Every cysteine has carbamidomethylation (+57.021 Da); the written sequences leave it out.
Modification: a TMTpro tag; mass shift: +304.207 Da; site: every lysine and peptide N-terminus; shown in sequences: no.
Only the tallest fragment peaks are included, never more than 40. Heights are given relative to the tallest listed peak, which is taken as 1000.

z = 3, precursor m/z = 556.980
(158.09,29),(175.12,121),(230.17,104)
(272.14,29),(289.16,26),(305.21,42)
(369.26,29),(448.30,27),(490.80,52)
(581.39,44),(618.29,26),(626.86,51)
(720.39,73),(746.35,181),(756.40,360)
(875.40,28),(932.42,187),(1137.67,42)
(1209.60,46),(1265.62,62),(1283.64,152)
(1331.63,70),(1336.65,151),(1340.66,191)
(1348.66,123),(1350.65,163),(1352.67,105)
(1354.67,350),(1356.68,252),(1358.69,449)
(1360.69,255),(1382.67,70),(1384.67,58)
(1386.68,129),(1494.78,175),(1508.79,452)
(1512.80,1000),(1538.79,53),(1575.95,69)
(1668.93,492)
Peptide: KGEGASNQNR
Confidence: very likely, 90%
Elemental formula: C56[13C]14H119N19[15N]4O23; Monoisotopic mass: 1667.9200 Da; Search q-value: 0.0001; Taxon: Mus musculus
Annotated peaks: 158.09 y1-NH3; 175.12 y1; 272.14 y2-NH3; 289.16 y2; 305.21 intact tag; 369.26 b1²⁺; 490.80 b4²⁺; 618.29 y5; 626.86 b7²⁺; 746.35 y7; 875.40 y8; 932.42 y9; 1668.93 precursor

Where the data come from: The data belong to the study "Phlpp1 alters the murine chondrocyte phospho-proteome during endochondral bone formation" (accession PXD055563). The sample was sourced from Mus musculus. The sample was digested using trypsin. Measured on Orbitrap Fusion Lumos.